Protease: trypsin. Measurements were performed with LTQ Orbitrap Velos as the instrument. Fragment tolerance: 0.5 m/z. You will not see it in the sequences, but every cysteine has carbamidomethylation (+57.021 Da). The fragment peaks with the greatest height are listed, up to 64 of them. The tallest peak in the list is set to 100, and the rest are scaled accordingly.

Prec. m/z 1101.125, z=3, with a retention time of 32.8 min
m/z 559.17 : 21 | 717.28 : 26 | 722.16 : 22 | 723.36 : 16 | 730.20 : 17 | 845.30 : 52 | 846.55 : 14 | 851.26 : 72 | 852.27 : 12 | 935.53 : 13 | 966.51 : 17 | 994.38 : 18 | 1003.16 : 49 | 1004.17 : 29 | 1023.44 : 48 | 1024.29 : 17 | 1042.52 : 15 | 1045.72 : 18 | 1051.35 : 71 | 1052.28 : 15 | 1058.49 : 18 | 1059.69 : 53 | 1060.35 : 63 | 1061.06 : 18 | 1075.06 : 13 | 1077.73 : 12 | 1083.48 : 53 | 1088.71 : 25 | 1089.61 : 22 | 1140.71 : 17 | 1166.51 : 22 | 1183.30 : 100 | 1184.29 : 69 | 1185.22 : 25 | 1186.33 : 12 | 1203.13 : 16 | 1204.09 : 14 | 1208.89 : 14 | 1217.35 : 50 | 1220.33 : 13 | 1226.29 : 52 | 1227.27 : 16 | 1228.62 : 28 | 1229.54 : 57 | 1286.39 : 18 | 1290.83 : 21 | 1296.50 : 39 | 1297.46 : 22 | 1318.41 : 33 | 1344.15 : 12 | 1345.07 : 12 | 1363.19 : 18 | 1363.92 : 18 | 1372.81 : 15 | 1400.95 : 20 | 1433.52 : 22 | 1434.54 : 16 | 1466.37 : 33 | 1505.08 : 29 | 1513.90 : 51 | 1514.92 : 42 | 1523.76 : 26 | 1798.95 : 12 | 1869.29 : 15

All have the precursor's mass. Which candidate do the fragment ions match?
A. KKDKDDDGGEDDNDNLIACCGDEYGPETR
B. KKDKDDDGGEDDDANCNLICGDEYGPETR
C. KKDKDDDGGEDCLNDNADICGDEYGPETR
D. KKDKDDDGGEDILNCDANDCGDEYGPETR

B (KKDKDDDGGEDDDANCNLICGDEYGPETR). Matched b and y ions stand at 22 for A, 26 for B, 21 for C and 19 for D.

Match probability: 0.99
Fragment assignments: 559.17: y5+; 722.16: y6+ +Y; 851.26: y7+ +E; 966.51: y8+ +D; 1023.44: y9+ +G; 1183.30: y10+ +C; 1296.50: y11+ +I; 1523.76: y13+ +NL; 1286.39: y23++; 1344.15: y24++ +D; 1058.49: y28+++; 730.20: b6+; 845.30: b7+ +D; 1318.41: b12+; 1433.52: b13+ +D; 717.28: b13++; 1003.16: b18++; 1060.35: b19++ +I; 1226.29: b22++ +CGD; 1290.83: b23++ +E; 1513.90: b27++; 994.38: b18-H2O++; 1363.19: b24-H2O++; 852.27: y7+ M+1; 1024.29: y9+ M+1; 1184.29: y10+ M+1; 1297.46: y11+ M+1; 1434.54: b13+ M+1